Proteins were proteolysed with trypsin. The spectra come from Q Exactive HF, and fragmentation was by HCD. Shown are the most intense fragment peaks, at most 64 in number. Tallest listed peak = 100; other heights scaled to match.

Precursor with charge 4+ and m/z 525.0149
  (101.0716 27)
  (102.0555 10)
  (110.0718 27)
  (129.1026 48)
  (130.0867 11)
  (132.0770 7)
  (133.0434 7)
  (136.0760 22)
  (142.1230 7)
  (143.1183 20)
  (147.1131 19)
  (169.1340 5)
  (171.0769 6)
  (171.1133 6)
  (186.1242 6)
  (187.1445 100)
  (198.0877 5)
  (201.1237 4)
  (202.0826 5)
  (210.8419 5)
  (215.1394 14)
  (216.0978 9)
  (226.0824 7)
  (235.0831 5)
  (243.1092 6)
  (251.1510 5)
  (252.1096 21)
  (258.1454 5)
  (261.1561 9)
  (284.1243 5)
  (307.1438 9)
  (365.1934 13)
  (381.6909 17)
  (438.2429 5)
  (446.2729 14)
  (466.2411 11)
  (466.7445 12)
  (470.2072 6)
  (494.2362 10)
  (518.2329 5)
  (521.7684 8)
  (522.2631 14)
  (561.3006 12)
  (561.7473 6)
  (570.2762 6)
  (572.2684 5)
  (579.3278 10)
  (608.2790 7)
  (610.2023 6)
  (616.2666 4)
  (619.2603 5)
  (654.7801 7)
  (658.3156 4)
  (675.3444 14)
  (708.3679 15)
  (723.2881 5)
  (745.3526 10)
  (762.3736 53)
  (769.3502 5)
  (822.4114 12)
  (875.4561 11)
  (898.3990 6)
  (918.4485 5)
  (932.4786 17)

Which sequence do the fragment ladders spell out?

The precursor sits at m/z 525.0149 with charge 4+, so the neutral mass is 2096.030 Da.

The y series goes from the C-terminus, and its starting value is water plus a proton (19.018):
y1 147.1131: +128.0953 = K
y2 261.1561: +114.0430 = N
y3 446.2729: +185.1168 = K(+57.02)
y4 561.3006: +115.0277 = D
y5 675.3444: +114.0438 = N
y6 762.3736: +87.0292 = S
y7 875.4561: +113.0825 = L/I
y8 932.4786: +57.0225 = G
From the last y ion to the intact peptide (MH+): 1164.56 = an unresolved gap

b series, N-terminal residue first, counted from a proton (1.007):
b2 215.1394: +214.1321 = maybe L/I + T; order not shown
b4 466.2411: +251.1017 = maybe H + N; order not shown
b5 579.3278: +113.0867 = L/I
b6 708.3679: +129.0401 = E
b7 822.4114: +114.0435 = N

Given the precursor mass, the b ion at 822.4114 and the y ion at 932.4786 break bonds that are 343.16 apart: an unresolved gap

Sequence with mass gaps: <gap 214.1321><gap 251.1017>LEN<gap 343.16>GLSNDK[Carbamidomethyl]NK. Any L could be I.

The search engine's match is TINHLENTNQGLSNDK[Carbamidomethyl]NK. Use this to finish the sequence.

- TI: calculated 214.132, observed 214.1321
- NH: calculated 251.102, observed 251.1017
- TNQ: calculated 343.149, observed 343.16
Total: 2096.025 Da calculated, 2096.030 Da from the precursor.

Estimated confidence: fairly high, 90%
Fragment matches:
101.07,immonium Q
102.06,immonium E
110.07,immonium H
129.10,y1-H2O
130.09,y1-NH3
143.12,internal GL-CO
147.11,y1
171.11,internal GL
187.14,a2
198.09,internal NT-H2O
201.12,internal LS
202.08,internal SN
215.14,b2
216.10,internal NT
243.11,internal NQ
251.15,internal HL
252.11,internal NH
258.15,internal GLS
261.16,y2
365.19,internal INH
381.69,y6++
446.27,y3
466.24,b4
466.74,y8++
494.24,internal NHLE
521.77,y9-H2O++
522.26,y9-NH3++
561.30,y4
579.33,b5
658.32,y5-NH3
675.34,y5
708.37,b6
745.35,y6-NH3
762.37,y6
822.41,b7
875.46,y7
932.48,y8